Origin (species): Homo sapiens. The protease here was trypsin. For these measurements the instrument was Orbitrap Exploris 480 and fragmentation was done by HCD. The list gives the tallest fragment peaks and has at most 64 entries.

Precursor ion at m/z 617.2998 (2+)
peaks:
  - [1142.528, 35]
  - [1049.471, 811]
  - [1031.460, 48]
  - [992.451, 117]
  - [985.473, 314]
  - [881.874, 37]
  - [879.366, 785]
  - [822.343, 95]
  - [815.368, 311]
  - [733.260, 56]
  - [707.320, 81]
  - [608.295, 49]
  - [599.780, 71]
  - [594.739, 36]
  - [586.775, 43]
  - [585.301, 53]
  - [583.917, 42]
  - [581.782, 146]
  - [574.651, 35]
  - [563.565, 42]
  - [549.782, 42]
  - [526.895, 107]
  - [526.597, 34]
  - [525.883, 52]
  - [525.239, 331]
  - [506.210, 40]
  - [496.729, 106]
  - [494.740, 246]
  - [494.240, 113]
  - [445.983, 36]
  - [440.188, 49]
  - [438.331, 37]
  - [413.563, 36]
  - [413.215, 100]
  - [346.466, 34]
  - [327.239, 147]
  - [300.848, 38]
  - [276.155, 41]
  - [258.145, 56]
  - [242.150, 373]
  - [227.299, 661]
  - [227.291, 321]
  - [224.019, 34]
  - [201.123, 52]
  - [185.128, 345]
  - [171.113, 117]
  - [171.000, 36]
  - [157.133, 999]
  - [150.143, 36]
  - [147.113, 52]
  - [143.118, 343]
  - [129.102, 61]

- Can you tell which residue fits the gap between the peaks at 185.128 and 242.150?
  Observed 57.022, residue mass 57.021, matched to glycine (G).

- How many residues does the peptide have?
  It has 11 residues.

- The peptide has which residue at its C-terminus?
  Lysine [K].

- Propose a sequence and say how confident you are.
  AIGIGDM[Oxidation]FHEK (0.99)

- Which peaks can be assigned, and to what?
  y1-H2O+ = 129.102; int(IG-CO) = 143.118; y1+ = 147.113; a2+ = 157.133; int(IG) = 171.113; b2+ = 185.128; b3+ = 242.150; y2-H2O+ = 258.145; y2+ = 276.155; y3+ = 413.215; y7++ = 440.188; y8++ = 496.729; y9++ = 525.239; y10-CH4SO++ = 549.782; y10++ = 581.782; parent-CH4SO++ = 585.301; parent-H2O++ = 608.295; y5+ = 707.320; y7-CH4SO+ = 815.368; y6+ = 822.343; y7+ = 879.366; y9-CH4SO+ = 985.473; y8+ = 992.451; y9-H2O+ = 1031.460; y9+ = 1049.471

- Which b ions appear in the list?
  b2 and b3.

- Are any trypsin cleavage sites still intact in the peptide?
  Missed cleavages: none.

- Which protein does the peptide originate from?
  Collagen alpha-2(VI) chain (COL6A2, P12110), residues 756 to 766.

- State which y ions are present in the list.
  y1, y2, y3, y5, y6, y7, y8, y9 and y10.